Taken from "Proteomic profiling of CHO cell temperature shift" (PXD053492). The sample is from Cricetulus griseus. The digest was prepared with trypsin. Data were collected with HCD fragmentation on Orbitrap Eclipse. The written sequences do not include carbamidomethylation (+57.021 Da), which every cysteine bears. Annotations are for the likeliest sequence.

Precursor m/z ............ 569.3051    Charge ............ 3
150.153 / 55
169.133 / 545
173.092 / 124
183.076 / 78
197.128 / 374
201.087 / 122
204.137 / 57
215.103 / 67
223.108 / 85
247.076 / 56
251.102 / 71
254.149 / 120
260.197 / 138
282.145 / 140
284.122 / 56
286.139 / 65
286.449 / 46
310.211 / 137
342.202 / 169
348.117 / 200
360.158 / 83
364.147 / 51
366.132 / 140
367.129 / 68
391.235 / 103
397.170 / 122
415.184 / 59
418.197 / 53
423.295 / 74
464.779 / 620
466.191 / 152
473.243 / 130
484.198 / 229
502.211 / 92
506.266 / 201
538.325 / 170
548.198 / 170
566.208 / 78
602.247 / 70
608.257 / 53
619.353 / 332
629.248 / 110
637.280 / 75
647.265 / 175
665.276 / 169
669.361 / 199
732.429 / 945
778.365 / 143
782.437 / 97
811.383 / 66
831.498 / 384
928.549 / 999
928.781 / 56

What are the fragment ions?
260.20 [y2 +IK] | 391.24 [y3 +M] | 506.27 [y4 +D] | 619.35 [y5 +L] | 732.43 [y6 +I] | 831.50 [y7 +V] | 928.55 [y8 +P] | 464.78 [y8++] | 201.09 [b2 +EA] | 415.18 [b4 +VD] | 502.21 [b5 +S] | 665.28 [b6 +Y] | 778.37 [b7 +L] | 183.08 [b2-H2O] | 282.15 [b3-H2O] | 397.17 [b4-H2O] | 484.20 [b5-H2O] | 647.27 [b6-H2O] | 173.09 [a2] | 637.28 [a6] | 169.13 [internal PV-CO] | 197.13 [internal PV] | 215.10 [internal VD] | 223.11 [internal SY-CO] | 247.08 [internal DM] | 251.10 [internal SY] | 286.14 [internal AVD] | 310.21 [internal LPV] | 342.20 [internal ILD] | 348.12 [internal DSY-H2O] | 360.16 [internal LDM] | 366.13 [internal DSY] | 423.30 [internal LPVI] | 473.24 [internal ILDM] | 538.33 [internal PVILD] | 669.36 [internal PVILDM]

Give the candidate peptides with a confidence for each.
EAVDSYLPVILDMIK, probability 0.99

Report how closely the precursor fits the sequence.
Compared with the calculated m/z (569.3075), the error amounts to -4.3 ppm.